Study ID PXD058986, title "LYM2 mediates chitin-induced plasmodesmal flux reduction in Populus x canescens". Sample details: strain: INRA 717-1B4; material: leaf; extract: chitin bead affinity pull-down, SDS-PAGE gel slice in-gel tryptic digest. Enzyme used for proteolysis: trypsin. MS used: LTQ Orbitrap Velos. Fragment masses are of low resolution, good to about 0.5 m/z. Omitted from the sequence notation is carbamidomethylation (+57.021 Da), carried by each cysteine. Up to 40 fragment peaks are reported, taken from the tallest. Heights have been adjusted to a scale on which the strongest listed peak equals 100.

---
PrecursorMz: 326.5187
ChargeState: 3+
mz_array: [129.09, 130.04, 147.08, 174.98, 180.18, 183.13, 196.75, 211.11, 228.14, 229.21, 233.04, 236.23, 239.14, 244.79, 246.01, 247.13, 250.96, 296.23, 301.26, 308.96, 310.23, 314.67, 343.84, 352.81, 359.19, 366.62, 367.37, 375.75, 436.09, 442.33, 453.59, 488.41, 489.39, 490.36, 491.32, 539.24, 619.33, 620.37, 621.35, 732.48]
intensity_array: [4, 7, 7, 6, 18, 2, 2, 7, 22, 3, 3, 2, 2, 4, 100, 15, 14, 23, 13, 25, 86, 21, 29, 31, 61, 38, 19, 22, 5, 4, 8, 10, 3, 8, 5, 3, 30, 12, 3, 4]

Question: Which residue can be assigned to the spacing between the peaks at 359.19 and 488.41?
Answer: That is a gap of 129.22, so it matches glutamate (E) (residue mass 129.04).

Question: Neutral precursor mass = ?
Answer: From (m/z − 1.00728) × 3 we get 976.534 Da.

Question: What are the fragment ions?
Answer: y1 (147.08); y3 (359.19); y3²⁺ (180.18); y4 (488.41); y4²⁺ (244.79); y6²⁺ (375.75); y7²⁺ (453.59); b2 (228.14); b4 (490.36); b5 (619.33); b5²⁺ (310.23); b6²⁺ (366.62); y1-H2O (129.09); y1-NH3 (130.04); b2-NH3 (211.11); b5-H2O²⁺ (301.26); y2 or b4²⁺ (246.01); y4 iso1 (489.39); b5 iso1 (620.37)

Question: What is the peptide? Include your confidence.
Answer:
* ARFDEIVK (firm, 99%)

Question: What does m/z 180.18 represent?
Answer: The identity of the m/z 180.18 peak is y3²⁺: the last 3 residues (IVK), charge 2+.

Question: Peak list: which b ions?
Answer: b2, b4, b5 and b6.

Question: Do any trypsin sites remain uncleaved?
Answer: 1 (after R2).